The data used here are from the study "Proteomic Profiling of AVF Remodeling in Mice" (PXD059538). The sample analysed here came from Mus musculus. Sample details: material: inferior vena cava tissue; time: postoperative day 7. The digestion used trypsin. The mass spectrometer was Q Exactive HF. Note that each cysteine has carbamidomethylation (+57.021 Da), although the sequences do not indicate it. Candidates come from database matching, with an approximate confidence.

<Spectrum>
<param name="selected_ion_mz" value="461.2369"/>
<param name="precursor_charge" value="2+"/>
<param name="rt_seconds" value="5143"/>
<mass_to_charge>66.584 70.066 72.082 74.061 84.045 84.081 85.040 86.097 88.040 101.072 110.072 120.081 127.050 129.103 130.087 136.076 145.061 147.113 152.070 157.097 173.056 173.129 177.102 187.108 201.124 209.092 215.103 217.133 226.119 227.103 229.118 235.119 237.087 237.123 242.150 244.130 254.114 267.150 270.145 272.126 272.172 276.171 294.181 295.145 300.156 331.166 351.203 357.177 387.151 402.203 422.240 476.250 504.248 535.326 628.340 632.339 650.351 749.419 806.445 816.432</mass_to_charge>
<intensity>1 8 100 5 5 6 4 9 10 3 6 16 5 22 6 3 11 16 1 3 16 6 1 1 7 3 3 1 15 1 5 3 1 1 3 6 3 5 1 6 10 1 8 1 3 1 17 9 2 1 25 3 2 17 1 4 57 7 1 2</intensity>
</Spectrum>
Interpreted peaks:
147.11 → y1
294.18 → y2
351.20 → y3
422.24 → y4
535.33 → y5
650.35 → y6
749.42 → y7
806.45 → y8
173.06 → b2
272.13 → b3
387.15 → b4
129.10 → y1-H2O
130.09 → y1-NH3
276.17 → y2-H2O
632.34 → y6-H2O
254.11 → b3-H2O
88.04 → a1
145.06 → a2
244.13 → a3
157.10 → internal GV
187.11 → internal VD-CO
201.12 → internal DL-CO
215.10 → internal VD
229.12 → internal DL
242.15 → internal LAG
300.16 → internal DLA
357.18 → internal DLAG
72.08 → immonium V
84.08 → immonium K-NH3
86.10 → immonium L/I
120.08 → immonium F
First choice: DGVDLAGFK (99%)
PTMs: none
Elemental formula: C41H64N10O14
Mass error: -1.2 ppm
Share of listed intensity explained: 80%
Bond coverage: 8 of 8
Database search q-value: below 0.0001
Source protein: Collagen alpha-1(XIV) chain (Col14a1, Q80X19)
Precursor neutral mass: 920.459 Da
Residues whose order the peaks leave open: none